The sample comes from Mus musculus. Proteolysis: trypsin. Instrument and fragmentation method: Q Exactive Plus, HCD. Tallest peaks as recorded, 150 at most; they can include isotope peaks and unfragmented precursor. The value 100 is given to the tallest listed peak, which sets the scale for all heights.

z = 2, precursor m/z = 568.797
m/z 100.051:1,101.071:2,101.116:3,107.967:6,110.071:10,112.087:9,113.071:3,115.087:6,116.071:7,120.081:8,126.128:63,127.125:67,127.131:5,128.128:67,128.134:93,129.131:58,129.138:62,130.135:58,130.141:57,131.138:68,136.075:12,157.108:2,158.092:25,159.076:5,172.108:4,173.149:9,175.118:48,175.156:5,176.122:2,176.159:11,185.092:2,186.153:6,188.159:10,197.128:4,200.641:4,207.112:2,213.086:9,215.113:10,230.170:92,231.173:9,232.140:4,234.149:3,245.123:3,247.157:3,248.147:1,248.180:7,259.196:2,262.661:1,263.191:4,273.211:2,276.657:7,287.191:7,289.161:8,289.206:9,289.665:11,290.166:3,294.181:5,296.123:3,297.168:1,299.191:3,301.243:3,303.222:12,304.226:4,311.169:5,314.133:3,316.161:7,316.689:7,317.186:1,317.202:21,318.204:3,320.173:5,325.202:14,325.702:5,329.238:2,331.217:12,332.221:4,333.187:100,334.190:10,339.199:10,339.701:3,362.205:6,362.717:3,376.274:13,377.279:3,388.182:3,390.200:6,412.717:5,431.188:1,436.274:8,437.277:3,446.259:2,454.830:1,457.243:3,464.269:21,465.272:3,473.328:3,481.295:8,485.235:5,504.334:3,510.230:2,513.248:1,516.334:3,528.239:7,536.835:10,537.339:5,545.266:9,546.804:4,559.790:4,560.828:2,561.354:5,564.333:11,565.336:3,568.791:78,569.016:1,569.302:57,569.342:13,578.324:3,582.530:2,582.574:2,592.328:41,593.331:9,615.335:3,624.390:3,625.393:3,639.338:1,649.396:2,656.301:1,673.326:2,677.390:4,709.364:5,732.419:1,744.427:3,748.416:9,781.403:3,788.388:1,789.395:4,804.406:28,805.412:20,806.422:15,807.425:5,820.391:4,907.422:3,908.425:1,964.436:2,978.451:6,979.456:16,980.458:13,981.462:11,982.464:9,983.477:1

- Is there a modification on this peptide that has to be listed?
  Yes, a TMT 6/10/11-plex tag on the N-terminus.

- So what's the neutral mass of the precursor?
  1135.579 Da, found by subtracting 1.00728 from the m/z and multiplying the difference by 2.

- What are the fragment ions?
  imm Q at 101.07 | imm R-NH3 at 112.09 | imm F at 120.08 | reporter ion at 126.13 | reporter ion at 127.13 | reporter ion at 127.13 | reporter ion at 128.13 | reporter ion at 128.13 | reporter ion at 129.13 | reporter ion at 129.14 | reporter ion at 130.14 | reporter ion at 130.14 | reporter ion at 131.14 | y1-H2O at 157.11 | y1-NH3 at 158.09 | int. TG at 159.08 | y1 at 175.12 | y1 M+1 at 176.12 | int. PD-CO at 185.09 | int. PD at 213.09 | y2-NH3 at 215.11 | whole tag at 230.17 | whole tag M+1 at 231.17 | y2 at 232.14 | a1 at 289.21 | int. PDT-H2O at 296.12 | int. PDT at 314.13 | y3-NH3 at 316.16 | b1 at 317.20 | b1 M+1 at 318.20 | y3 at 333.19 | y3 M+1 at 334.19 | y4-NH3 at 431.19 | a2 at 436.27 | a2 M+1 at 437.28 | b2-H2O at 446.26 | b2 at 464.27 | b2 M+1 at 465.27 | y5-NH3 at 528.24 | y5 at 545.27 | prec-H2O²⁺ at 559.79 | a3 at 564.33 | a3 M+1 at 565.34 | b3 at 592.33 | b3 M+1 at 593.33 | y6-NH3 at 656.30 | y6 at 673.33 | b5 at 804.41 | b5 M+1 at 805.41 | b5 M+2 at 806.42 | b5 M+3 at 807.43 | y7 at 820.39

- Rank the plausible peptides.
  - (tmt)-SFQPDTGR 99%

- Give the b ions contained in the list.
  b1, b2, b3 and b5.

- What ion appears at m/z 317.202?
  The ion b1 gives the peak at m/z 317.202; it corresponds to the first residue (S), charge 1+.

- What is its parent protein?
  Pyruvate carboxylase, mitochondrial (Pc, Q05920), residues 386 to 393; it is shared, with other genes numbering 1.